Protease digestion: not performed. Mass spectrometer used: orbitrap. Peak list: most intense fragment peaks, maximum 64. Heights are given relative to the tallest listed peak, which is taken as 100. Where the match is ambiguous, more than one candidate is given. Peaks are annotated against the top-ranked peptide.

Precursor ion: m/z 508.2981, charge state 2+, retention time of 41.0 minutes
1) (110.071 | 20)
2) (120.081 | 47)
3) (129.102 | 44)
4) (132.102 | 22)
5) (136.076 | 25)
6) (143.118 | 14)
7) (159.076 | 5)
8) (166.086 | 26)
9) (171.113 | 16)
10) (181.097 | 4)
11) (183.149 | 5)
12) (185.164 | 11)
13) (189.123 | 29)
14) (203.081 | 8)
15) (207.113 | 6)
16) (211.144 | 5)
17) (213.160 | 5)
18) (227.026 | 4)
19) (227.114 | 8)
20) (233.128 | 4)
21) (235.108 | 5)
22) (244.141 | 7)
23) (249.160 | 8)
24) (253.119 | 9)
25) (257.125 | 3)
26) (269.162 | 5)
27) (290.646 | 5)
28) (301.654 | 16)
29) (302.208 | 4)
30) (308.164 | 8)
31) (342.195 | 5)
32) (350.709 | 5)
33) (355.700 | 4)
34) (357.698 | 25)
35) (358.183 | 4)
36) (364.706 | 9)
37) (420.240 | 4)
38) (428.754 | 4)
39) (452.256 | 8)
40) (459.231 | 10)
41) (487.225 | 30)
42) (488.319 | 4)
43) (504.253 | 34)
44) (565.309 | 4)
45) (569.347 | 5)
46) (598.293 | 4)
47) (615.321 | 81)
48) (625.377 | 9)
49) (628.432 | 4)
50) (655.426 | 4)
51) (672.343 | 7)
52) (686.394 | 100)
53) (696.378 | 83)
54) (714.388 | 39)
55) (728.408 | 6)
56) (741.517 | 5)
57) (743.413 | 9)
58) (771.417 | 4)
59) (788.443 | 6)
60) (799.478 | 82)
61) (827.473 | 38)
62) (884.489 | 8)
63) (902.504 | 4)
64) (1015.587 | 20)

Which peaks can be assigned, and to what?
[(132.102, "y1"), (189.123, "y2"), (302.208, "y3"), (244.141, "b2"), (358.183, "b3"), (487.225, "b4"), (615.321, "b5"), (308.164, "b5²⁺"), (714.388, "b6"), (357.698, "b6²⁺"), (827.473, "b7"), (884.489, "b8"), (171.113, "y2-H2O"), (227.114, "b2-NH3"), (598.293, "b5-NH3"), (696.378, "b6-H2O"), (459.231, "a4"), (686.394, "a6"), (799.478, "a7"), (1015.587, "p")]

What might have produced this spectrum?
SRNEKVLGL
Assignment confidence: confident, 99%

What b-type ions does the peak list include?
b2, b3, b4, b5, b6, b7 and b8.

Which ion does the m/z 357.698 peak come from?
Peak m/z 357.698 -> b6²⁺: the first 6 residues (SRNEKV), charge 2+.